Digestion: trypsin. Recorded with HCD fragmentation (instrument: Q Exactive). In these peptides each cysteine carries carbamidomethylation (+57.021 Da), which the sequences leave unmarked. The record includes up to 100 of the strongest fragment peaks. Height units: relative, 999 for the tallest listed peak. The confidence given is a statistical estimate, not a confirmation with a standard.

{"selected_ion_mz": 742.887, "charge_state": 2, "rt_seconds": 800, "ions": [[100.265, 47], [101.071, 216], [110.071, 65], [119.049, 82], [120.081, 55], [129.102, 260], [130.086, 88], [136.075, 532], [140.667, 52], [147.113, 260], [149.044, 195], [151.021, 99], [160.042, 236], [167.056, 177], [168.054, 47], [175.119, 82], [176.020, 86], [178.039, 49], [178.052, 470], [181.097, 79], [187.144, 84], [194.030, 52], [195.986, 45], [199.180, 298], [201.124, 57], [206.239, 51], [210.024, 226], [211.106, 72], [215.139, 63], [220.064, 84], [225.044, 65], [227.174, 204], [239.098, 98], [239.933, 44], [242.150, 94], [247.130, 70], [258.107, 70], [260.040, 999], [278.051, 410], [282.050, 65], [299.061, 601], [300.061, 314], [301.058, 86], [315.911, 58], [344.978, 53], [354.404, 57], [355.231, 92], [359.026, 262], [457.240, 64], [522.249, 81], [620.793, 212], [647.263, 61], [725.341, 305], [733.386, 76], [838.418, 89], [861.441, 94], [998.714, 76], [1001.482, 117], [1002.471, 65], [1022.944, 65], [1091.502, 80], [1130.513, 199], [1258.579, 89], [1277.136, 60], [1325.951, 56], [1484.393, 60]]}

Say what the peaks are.
147.113 is y1 +K, 725.341 is y6, 838.418 is y7 +I, 1001.482 is y8 +Y, 1130.513 is y9 +E, 1258.579 is y10 +Q, 227.174 is b2 +IL, 355.231 is b3 +Q, 129.102 is y1-H2O, 130.086 is y1-NH3, 620.793 is y10-H2O++, 199.180 is a2, 101.071 is imm. Q, 136.075 is imm. Y

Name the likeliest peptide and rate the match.
ILQEYITQEGYK
Match probability: 99%
Not ruled out: none in contention

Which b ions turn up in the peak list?
b2 and b3.

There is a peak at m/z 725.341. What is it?
Ion: y6. m/z: 725.341. Corresponds to the last 6 residues (TQEGYK), charge 1+.

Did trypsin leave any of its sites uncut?
No missed cleavages.

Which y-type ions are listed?
y1, y6, y7, y8, y9 and y10.